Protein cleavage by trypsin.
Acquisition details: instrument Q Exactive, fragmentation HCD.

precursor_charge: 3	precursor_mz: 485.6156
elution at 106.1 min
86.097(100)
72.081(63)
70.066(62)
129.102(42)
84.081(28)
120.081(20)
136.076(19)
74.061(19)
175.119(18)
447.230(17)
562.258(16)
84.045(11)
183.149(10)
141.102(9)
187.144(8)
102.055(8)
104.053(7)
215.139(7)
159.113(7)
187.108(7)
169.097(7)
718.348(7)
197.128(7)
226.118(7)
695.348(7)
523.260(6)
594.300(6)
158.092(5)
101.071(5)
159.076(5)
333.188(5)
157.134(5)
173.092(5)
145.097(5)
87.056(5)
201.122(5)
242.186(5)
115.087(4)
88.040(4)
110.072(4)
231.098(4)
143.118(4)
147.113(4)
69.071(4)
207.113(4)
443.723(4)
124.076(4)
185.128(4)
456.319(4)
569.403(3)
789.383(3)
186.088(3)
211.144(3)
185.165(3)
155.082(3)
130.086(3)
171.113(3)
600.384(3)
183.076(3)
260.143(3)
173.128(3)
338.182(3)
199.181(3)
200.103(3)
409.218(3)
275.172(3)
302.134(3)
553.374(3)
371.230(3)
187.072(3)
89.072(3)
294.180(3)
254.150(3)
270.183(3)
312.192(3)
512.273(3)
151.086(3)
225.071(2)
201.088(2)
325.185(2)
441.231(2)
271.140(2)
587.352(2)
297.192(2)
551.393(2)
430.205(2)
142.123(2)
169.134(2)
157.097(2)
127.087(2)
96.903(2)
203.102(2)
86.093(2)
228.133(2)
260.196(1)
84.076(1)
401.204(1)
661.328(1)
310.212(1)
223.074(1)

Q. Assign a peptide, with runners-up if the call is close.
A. {"LKITIPAGVDNGTR": 0.99}

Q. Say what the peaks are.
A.
m/z 175.119: y1
m/z 333.188: y3
m/z 447.230: y4
m/z 562.258: y5
m/z 661.328: y6
m/z 718.348: y7
m/z 789.383: y8
m/z 443.723: y9 2+
m/z 242.186: b2
m/z 456.319: b4
m/z 569.403: b5
m/z 158.092: y1-NH3
m/z 430.205: y4-NH3
m/z 169.134: b3-H2O 2+
m/z 551.393: b5-H2O
m/z 129.102: int(GV-CO)
m/z 141.102: int(PA-CO)
m/z 157.097: int(GV)
m/z 159.076: int(GT)
m/z 169.097: int(PA)
m/z 183.149: int(IP-CO)
m/z 187.144: int(IT-CO)
m/z 197.128: int(IT-H2O)
m/z 211.144: int(IP)
m/z 215.139: int(IT)
m/z 226.118: int(PAG)
m/z 228.133: int(AGV)
m/z 294.180: int(TIP-H2O)
m/z 312.192: int(TIP)
m/z 325.185: int(PAGV)
m/z 70.066: imm P
m/z 72.081: imm V
m/z 74.061: imm T
m/z 84.081: imm K-NH3
m/z 86.097: imm L/I
m/z 87.056: imm N
m/z 88.040: imm D

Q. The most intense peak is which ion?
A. The identity of the m/z 86.097 peak is imm L/I: the immonium ion of leucine or isoleucine.

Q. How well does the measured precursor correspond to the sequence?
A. Since the calculated m/z is 485.6157, the error works out to -0.2 ppm.